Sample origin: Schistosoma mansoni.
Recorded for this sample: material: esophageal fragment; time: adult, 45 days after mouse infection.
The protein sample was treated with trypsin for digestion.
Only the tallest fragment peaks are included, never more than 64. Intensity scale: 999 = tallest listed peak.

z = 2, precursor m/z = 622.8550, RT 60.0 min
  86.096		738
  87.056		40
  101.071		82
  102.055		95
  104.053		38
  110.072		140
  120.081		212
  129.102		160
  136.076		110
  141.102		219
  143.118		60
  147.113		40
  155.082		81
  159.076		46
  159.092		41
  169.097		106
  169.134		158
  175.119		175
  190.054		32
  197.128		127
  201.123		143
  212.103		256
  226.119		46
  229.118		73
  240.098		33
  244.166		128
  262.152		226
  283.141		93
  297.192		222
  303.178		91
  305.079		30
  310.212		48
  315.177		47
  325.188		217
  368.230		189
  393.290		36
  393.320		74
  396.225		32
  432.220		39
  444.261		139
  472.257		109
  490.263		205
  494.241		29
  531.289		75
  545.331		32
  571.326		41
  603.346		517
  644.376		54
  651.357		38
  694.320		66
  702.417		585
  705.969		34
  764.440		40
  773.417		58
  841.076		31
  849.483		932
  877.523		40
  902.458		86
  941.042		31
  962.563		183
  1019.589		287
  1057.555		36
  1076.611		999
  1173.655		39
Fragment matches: 175.119 y(1), 262.152 y(2), 490.263 y(4), 603.346 y(5), 702.417 y(6), 849.483 y(7), 962.563 y(8), 1019.589 y(9), 1076.611 y(10), 1173.655 y(11), 169.097 b(2), 226.119 b(3), 283.141 b(4), 396.225 b(5), 472.257 y(4)-H2O, 141.102 a(2), 368.230 a(5), 155.082 int PG, 201.123 int VE-CO, 212.103 int PGG, 229.118 int VE, 325.188 int PGGL, 571.326 int PGGLFV, 86.096 imm(L/I), 102.055 imm(E), 120.081 imm(F)
Putative peptide: APGGLFVIVESR, 99%
Modified residues: none
Formula: C57H93N15O16
Monoisotopic mass: 1243.6925 Da
Precursor mass error: +2.4 ppm
Share of listed intensity explained: 72%
Source protein: Translational activator of cytochrome c oxidase 1 (G4LV96)
Organism: Schistosoma mansoni
Precursor neutral mass: 1243.695 Da
Residues whose order the peaks leave open: V9-E10